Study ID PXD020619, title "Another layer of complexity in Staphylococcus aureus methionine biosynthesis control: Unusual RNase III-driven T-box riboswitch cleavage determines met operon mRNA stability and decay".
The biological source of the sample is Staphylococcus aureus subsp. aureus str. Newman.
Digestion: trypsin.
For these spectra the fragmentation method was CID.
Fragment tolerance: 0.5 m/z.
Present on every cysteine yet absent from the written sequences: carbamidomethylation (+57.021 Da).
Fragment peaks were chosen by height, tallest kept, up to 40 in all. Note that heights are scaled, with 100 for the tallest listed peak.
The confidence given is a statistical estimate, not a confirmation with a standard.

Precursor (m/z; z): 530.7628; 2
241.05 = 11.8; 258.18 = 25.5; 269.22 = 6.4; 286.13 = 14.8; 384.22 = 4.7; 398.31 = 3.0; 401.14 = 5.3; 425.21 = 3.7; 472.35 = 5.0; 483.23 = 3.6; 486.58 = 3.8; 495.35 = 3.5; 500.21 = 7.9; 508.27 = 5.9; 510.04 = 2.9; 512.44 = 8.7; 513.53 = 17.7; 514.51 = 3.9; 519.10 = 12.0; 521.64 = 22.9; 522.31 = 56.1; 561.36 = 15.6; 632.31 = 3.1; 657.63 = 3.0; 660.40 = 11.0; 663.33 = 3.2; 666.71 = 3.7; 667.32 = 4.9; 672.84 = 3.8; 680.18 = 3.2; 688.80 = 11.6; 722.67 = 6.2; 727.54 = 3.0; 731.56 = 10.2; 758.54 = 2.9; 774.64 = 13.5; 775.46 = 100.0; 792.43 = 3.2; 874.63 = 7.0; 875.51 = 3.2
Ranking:
1. WVDVYENK[+8.0142] (confidence 0.99)
Modified residues: a heavy SILAC label on K8; Elemental formula: C43[13C]6H69N9[15N]2O15; Calculated mass: 1059.5117 Da; Precursor error: -0.6 ppm; Intensity explained: 54%; Bonds covered: 6 of 7; Protein's organism: Staphylococcus aureus; Measured neutral mass: 1059.511 Da
Matched peaks: 258.18 a2 | 269.22 y2 | 286.13 b2 | 398.31 y3 | 401.14 b3 | 472.35 a4 | 500.21 b4 | 521.64 precursor-18^2 | 561.36 y4 | 660.40 y5 | 663.33 b5 | 758.54 y6-17 | 775.46 y6 | 792.43 b6 | 874.63 y7 | 875.51 y7 isotope